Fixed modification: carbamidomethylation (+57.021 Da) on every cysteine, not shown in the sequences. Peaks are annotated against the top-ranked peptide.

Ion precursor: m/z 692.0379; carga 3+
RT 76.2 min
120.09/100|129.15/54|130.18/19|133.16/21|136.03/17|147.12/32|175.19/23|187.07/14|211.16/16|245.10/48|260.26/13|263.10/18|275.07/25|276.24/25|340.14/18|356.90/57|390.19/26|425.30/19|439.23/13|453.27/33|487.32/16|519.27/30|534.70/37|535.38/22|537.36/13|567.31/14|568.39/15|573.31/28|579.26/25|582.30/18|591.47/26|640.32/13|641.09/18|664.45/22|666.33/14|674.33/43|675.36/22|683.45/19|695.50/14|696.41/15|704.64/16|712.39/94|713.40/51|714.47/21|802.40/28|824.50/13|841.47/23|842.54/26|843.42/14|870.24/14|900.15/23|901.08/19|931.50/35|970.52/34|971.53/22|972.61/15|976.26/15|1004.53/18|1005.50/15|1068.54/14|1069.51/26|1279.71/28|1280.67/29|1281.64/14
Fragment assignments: no ion series assigned
What it could be: unidentified

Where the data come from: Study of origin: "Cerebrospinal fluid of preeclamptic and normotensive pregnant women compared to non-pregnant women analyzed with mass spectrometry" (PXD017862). This one is from Homo sapiens. Sample details: material: cerebrospinal fluid. The peptides come from proteins digested with trypsin. Setup: Orbitrap Fusion Lumos, HCD. Fragment tolerance: 0.5 m/z.